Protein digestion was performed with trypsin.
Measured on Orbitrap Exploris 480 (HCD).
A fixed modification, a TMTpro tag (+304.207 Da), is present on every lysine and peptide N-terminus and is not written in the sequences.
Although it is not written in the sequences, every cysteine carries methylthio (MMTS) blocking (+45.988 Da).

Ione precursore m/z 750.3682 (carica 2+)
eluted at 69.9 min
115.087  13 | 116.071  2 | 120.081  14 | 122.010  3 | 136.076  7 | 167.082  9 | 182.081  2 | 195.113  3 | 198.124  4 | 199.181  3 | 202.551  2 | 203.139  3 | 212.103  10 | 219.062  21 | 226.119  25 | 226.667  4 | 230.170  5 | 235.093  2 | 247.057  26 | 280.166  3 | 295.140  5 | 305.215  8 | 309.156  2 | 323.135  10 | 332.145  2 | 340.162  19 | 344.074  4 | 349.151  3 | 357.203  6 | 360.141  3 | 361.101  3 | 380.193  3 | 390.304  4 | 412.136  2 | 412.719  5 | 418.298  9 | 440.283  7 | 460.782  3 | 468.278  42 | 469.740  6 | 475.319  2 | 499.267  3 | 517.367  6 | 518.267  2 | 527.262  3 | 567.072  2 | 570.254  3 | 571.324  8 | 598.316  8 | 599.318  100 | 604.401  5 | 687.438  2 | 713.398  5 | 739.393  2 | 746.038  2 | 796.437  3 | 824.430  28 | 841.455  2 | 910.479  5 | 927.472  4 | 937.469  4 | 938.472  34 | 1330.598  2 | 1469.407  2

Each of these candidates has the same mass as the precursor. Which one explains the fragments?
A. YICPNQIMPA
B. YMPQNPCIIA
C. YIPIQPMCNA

B, namely YMPQNPCIIA. Series b and y, matched ions: 1 for A, 5 for B and 1 for C.

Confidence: 99%
Explained peaks: [(203.139, "y2"), (468.278, "b1"), (599.318, "b2"), (824.430, "b4"), (938.472, "b5"), (440.283, "a1"), (571.324, "a2"), (796.437, "a4"), (910.479, "a5"), (198.124, "int. PQ-CO"), (212.103, "int. NP"), (219.062, "int. PC-CO"), (226.119, "int. PQ"), (247.057, "int. PC"), (340.162, "int. PQN"), (360.141, "int. PCI"), (361.101, "int. NPC"), (136.076, "Imm-Y"), (305.215, "whole tag")]